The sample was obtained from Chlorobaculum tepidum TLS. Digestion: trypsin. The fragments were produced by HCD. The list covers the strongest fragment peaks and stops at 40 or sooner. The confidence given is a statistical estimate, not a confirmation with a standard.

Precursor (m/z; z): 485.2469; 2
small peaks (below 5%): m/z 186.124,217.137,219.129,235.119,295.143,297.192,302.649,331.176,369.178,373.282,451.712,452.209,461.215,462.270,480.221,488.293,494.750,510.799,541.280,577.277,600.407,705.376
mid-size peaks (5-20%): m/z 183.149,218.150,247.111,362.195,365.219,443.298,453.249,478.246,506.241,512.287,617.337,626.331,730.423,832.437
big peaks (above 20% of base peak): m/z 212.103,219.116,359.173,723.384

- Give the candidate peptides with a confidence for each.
  M(+15.99)VPNFFAK, probability 99%

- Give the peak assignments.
  int(PN) = 212.103 | y2 = 218.150 | a2 = 219.116 | b2 = 247.111 | int(FF) = 295.143 | int(PNF) = 359.173 | y6++ = 362.195 | y3 = 365.219 | precursor-CH4SO++ = 453.249 | int(NFFA) = 480.221 | int(PNFF) = 506.241 | y4 = 512.287 | b5-CH4SO = 541.280 | int(PNFFA) = 577.277 | y5 = 626.331 | y6 = 723.384

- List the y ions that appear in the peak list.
  y2, y3, y4, y5 and y6.

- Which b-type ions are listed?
  b2.

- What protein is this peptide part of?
  3-oxoadipate enol-lactonase, putative (CT1908, Q8KB81), residues 143 to 150.